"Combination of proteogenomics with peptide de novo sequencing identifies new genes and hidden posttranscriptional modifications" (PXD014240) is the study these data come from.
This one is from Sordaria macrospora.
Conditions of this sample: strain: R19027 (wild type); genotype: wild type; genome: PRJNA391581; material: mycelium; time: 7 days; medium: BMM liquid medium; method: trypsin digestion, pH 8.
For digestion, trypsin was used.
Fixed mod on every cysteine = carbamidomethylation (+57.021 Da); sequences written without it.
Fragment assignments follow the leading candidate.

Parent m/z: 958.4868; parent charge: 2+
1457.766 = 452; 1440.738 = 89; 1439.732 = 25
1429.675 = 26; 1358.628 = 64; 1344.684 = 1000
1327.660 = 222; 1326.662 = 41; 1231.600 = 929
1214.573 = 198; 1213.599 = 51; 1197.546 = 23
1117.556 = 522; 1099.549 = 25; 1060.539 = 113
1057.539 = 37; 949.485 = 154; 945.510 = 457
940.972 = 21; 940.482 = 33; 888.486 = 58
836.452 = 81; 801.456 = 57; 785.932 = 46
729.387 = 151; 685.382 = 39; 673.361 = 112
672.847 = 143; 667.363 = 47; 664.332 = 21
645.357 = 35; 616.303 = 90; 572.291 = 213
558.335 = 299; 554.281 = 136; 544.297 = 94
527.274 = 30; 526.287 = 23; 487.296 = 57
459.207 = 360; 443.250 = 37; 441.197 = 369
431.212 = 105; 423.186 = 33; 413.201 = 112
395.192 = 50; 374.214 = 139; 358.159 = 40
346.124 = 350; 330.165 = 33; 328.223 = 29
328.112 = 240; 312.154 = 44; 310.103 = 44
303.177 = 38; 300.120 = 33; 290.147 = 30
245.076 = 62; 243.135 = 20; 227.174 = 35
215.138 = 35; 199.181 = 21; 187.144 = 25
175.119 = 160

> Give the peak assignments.
  175.119 y1
  187.144 TI-CO internal
  199.181 II-CO internal
  215.138 TI internal
  227.174 II internal
  245.076 b2
  303.177 y2
  312.154 DTI-H2O internal
  328.112 b3-H2O
  328.223 TII internal
  330.165 DTI internal
  346.124 b3
  374.214 y3
  431.212 a4
  441.197 b4-H2O
  443.250 DTII internal
  459.207 b4
  487.296 y4
  544.297 a5
  554.281 b5-H2O
  558.335 y5
  572.291 b5
  616.303 y12^2
  664.332 y13-NH3^2
  667.363 b6-H2O
  672.847 y13^2
  673.361 y6
  729.387 y14^2
  785.932 y15^2
  801.456 y7
  836.452 y16^2
  888.486 y8
  945.510 y9
  949.485 parent-H2O^2
  1060.539 y10
  1099.549 y11-H2O
  1117.556 y11
  1213.599 y12-H2O
  1214.573 y12-NH3
  1231.600 y12
  1326.662 y13-H2O
  1327.660 y13-NH3
  1344.684 y13
  1358.628 b13
  1429.675 b14
  1440.738 y14-NH3
  1457.766 y14

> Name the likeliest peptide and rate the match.
- EDTIILNGDGSKDAIAQR 0.99

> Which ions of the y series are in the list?
y1, y2, y3, y4, y5, y6, y7, y8, y9, y10, y11, y12, y13, y14, y15 and y16.

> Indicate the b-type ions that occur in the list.
b2, b3, b4, b5, b13 and b14.

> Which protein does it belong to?
Heat shock protein 60 (SMACR_02337, A0A8S8ZTK5), residues 351 to 368.